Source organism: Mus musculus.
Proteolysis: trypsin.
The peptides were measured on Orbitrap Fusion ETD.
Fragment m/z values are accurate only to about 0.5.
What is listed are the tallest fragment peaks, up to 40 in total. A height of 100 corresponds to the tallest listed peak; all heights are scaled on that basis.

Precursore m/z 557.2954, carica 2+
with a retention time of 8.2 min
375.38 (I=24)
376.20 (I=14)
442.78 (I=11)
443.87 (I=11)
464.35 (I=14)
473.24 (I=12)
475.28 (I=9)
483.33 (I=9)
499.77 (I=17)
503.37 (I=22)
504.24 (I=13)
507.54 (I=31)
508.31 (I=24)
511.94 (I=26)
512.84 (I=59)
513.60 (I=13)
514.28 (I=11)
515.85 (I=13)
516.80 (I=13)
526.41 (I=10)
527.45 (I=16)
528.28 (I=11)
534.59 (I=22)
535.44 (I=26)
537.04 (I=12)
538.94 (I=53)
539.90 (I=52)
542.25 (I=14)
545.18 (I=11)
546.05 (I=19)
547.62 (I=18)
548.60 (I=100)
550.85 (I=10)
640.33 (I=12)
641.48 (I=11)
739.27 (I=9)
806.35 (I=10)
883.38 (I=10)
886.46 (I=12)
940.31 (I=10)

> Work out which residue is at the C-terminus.
It is arginine (R).

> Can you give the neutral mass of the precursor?
Using (m/z − 1.00728) × 2, the mass is 1112.576 Da.

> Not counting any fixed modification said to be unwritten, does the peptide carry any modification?
None.

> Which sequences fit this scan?
VMDQHKLSR
Match confidence: 98%
Lower-ranked matches: none in contention

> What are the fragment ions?
y3 = 375.38, y4 = 503.37, parent-H2O²⁺ = 548.60, y5 = 640.33, b6 = 739.27, y7 = 883.38

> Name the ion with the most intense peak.
The ion parent-H2O²⁺ gives the peak at m/z 548.60; it corresponds to the whole peptide after loss of water.

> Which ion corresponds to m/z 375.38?
m/z 375.38 is due to y3, that is, the last 3 residues (LSR), charge 1+.

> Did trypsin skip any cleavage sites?
The peptide has 1, after K6.

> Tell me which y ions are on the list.
y3, y4, y5 and y7.